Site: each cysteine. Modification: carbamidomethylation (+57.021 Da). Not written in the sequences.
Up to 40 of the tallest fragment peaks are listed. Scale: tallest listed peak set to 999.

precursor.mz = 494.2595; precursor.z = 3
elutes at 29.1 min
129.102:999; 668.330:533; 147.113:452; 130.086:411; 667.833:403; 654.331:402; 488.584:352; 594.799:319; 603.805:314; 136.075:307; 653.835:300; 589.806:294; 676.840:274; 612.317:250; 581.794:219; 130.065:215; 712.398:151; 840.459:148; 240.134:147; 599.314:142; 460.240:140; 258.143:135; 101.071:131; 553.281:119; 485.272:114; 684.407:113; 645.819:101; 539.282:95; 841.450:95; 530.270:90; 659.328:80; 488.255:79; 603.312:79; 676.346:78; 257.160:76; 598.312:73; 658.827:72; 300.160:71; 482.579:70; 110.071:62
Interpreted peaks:
y1-H2O+	129.10
b10++ isotope	668.33
y1+	147.11
y1-NH3+	130.09
b10++	667.83
p-NH3+++	488.58
b9-H2O++	594.80
b9++	603.81
imm(Y)	136.08
b7++	460.24
y2-NH3+	258.14
imm(Q)	101.07
b8++	553.28
b4-NH3+	530.27
b10-H2O++ isotope	659.33
p-H2O+++	488.26
y2-H2O+	257.16
b10-H2O++	658.83
Rank 1: YNRISREWTQK - fairly high
Modifications: none
Molecular formula: C65H101N21O19
Monoisotopic mass: 1479.7583 Da
Share of listed intensity explained: 59%
Bonds covered: 4 of 10
Observed mass: 1479.757 Da
Stretches of unproven order: Y1-E7

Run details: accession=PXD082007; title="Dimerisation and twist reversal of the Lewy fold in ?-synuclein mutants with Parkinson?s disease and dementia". Sample origin: Homo sapiens. Sample details: material: brain; extract: sarkosyl-insoluble fraction; clinical group: Parkinson's disease; method: label-free LC-MS/MS, Q Exactive Plus. Digestion of the proteins employed trypsin. Fragmentation: HCD.